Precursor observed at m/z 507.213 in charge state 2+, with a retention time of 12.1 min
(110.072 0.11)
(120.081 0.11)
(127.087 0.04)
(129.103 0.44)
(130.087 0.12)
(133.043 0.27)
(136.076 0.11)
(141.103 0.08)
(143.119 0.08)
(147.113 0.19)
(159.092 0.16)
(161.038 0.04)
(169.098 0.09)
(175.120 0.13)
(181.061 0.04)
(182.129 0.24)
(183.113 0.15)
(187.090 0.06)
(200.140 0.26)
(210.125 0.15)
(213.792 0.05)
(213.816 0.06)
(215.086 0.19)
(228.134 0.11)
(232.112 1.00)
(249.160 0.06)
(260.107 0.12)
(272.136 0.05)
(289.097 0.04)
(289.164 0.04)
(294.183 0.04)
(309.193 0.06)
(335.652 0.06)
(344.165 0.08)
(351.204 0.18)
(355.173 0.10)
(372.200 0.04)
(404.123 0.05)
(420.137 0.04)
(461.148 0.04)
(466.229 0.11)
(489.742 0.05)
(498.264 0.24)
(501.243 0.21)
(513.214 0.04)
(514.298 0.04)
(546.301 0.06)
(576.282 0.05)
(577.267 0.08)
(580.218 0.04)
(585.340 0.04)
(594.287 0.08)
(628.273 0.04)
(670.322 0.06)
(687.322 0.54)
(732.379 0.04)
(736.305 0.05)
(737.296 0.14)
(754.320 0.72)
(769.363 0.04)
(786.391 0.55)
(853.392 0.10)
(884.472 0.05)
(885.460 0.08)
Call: C[Carbamidomethyl]VC[Carbamidomethyl]QDGFK (very strong)
Theoretical neutral mass: 1012.4106 Da
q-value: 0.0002
Source protein: Tenascin isoform X1 (tnca, A0AB32TRK9)
Position in protein: 516-523
Organism: Danio rerio
Precursor neutral mass: 1012.411 Da
Order taken from the database: none
Peak assignments:
(110.072 0.11) n/a
(120.081 0.11) imm F
(127.087 0.04) n/a
(129.103 0.44) y1-H2O
(130.087 0.12) y1-NH3
(133.043 0.27) a1
(136.076 0.11) n/a
(141.103 0.08) n/a
(143.119 0.08) n/a
(147.113 0.19) y1
(159.092 0.16) n/a
(161.038 0.04) n/a
(169.098 0.09) n/a
(175.120 0.13) n/a
(181.061 0.04) n/a
(182.129 0.24) n/a
(183.113 0.15) n/a
(187.090 0.06) n/a
(200.140 0.26) n/a
(210.125 0.15) n/a
(213.792 0.05) n/a
(213.816 0.06) n/a
(215.086 0.19) n/a
(228.134 0.11) n/a
(232.112 1.00) a2
(249.160 0.06) n/a
(260.107 0.12) b2
(272.136 0.05) n/a
(289.097 0.04) n/a
(289.164 0.04) n/a
(294.183 0.04) y2
(309.193 0.06) n/a
(335.652 0.06) n/a
(344.165 0.08) n/a
(351.204 0.18) y3
(355.173 0.10) n/a
(372.200 0.04) n/a
(404.123 0.05) int C[Carbamidomethyl]QD
(420.137 0.04) b3
(461.148 0.04) int C[Carbamidomethyl]QDG
(466.229 0.11) y4
(489.742 0.05) n/a
(498.264 0.24) n/a
(501.243 0.21) n/a
(513.214 0.04) n/a
(514.298 0.04) n/a
(546.301 0.06) n/a
(576.282 0.05) y5-H2O
(577.267 0.08) y5-NH3
(580.218 0.04) n/a
(585.340 0.04) n/a
(594.287 0.08) y5
(628.273 0.04) n/a
(670.322 0.06) n/a
(687.322 0.54) n/a
(732.379 0.04) n/a
(736.305 0.05) y6-H2O
(737.296 0.14) y6-NH3
(754.320 0.72) y6
(769.363 0.04) n/a
(786.391 0.55) n/a
(853.392 0.10) y7
(884.472 0.05) n/a
(885.460 0.08) n/a

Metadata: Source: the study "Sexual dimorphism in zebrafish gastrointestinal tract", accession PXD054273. Source species: Danio rerio. Conditions of this sample: material: gastrointestinal tract. The protease used was trypsin. Fragmentation by HCD; spectra measured on Q Exactive HF.